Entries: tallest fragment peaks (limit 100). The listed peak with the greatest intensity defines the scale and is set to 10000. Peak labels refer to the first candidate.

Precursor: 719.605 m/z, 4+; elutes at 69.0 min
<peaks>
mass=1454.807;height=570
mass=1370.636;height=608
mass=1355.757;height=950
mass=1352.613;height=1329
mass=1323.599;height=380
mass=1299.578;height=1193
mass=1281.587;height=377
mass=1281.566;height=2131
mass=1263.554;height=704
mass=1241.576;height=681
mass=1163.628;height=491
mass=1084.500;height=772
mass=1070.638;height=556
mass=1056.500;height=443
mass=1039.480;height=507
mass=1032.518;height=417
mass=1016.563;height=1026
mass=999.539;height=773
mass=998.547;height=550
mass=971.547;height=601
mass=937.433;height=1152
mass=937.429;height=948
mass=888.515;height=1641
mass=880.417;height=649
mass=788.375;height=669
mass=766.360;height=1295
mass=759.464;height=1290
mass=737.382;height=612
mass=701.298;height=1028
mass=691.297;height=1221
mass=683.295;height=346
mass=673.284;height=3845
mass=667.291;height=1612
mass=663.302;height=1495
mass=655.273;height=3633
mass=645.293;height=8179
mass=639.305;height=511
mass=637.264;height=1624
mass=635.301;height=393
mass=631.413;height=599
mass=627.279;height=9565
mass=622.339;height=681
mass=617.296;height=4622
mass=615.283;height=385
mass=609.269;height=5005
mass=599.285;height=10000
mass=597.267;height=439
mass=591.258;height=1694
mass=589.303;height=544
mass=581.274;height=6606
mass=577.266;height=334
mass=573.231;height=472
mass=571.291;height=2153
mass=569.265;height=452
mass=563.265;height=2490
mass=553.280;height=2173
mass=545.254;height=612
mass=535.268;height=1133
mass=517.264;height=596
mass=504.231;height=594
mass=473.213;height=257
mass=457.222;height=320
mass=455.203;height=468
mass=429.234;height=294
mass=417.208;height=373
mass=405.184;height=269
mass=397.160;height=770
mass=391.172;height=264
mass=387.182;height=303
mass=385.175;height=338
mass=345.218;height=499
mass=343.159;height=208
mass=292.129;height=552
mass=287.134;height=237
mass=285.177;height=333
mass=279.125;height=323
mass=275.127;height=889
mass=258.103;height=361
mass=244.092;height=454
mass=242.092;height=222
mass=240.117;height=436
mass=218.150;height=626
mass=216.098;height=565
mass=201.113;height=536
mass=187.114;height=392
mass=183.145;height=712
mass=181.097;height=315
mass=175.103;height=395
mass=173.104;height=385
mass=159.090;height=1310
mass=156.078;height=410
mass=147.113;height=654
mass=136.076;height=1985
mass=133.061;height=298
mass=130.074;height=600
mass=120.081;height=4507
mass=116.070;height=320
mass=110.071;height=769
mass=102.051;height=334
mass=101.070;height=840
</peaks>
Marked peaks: 147.113 y1 +K | 218.150 y2 +A | 759.464 y7 | 888.515 y8 +E | 1016.563 y9 +Q | 1163.628 y10 +F | 275.127 b2 +HH | 504.231 b4 +QT | 667.291 b5 +Y | 766.360 b6 +V | 880.417 b7 +N | 937.429 b8 +G | 1084.500 b9 +F | 1299.578 b11 +NT | 1370.636 b12 +A | 663.302 b17^3+ | 998.547 y9-H2O | 999.539 y9-NH3 | 385.175 b3-H2O | 591.258 b10-NH3^2+ | 1281.566 b11-H2O | 1352.613 b12-H2O | 1056.500 a9 | 287.134 int NTA | 343.159 int VDQ | 429.234 int LSDL | 101.070 imm Q | 110.071 imm H | 120.081 imm F | 136.076 imm Y
Top hit: HHQTYVNGFNTAVDQFQELSDLLAK, probability 99%
Mods: none | Molecular formula: C128H191N35O41 | Calculated monoisotopic mass: 2874.3937 Da | Explained intensity: 26% | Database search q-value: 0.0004 | Order not shown by the fragments: Q3-T4, N10-T11, V13-Q15, L19-L23

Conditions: The peptides come from proteins digested with trypsin.